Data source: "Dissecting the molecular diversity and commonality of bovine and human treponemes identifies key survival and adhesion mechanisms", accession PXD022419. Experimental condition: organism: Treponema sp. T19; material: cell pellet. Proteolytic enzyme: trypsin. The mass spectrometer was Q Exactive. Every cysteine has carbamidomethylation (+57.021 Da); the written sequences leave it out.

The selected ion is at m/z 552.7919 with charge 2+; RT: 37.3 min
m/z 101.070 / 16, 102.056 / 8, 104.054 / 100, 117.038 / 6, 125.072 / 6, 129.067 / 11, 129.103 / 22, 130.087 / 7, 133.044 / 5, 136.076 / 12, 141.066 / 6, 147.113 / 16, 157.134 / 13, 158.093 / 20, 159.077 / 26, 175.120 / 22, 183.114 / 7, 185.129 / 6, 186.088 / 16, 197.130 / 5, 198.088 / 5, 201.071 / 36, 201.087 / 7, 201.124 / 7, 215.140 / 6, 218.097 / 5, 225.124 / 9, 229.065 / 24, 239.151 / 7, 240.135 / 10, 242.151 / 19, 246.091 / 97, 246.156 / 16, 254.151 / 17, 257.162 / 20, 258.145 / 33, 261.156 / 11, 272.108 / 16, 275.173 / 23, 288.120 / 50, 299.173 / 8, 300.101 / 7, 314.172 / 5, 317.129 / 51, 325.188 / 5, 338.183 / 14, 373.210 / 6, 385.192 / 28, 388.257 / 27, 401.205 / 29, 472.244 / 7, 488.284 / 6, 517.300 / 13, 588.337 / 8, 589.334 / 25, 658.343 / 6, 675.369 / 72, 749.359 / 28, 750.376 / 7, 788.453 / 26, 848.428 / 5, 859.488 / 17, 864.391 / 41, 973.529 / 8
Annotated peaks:
147.113,y1
275.173,y2
388.257,y3
517.300,y4
588.337,y5
675.369,y6
788.453,y7
859.488,y8
973.529,y9
246.091,b2
317.129,b3
129.103,y1-18
130.087,y1-17
257.162,y2-18
258.145,y2-17
658.343,y6-17
229.065,b2-17
300.101,b3-17
218.097,a2
141.066,int. SA-18
157.134,int. AI-28
158.093,int. NA-28
159.077,int. SA
183.114,int. IS-18
185.129,int. AI
186.088,int. NA
201.087,int. AE
201.124,int. IS
242.151,int. LQ
288.120,int. SAE
299.173,int. NAI
314.172,int. AEL
401.205,int. ISAE
101.070,Imm-Q
102.056,Imm-E
104.054,Imm-M
Peptide candidates:
* MNAISAELQK 0.99
Mods: none
Formula: C46H81N13O16S
Precursor error: +4.3 ppm
Protein match: peptidylprolyl isomerase (HMPREF9195_00363, A0AA87TFK2)
Location: 38-47
Precursor neutral mass: 1103.569 Da
Residues the ladder does not order: none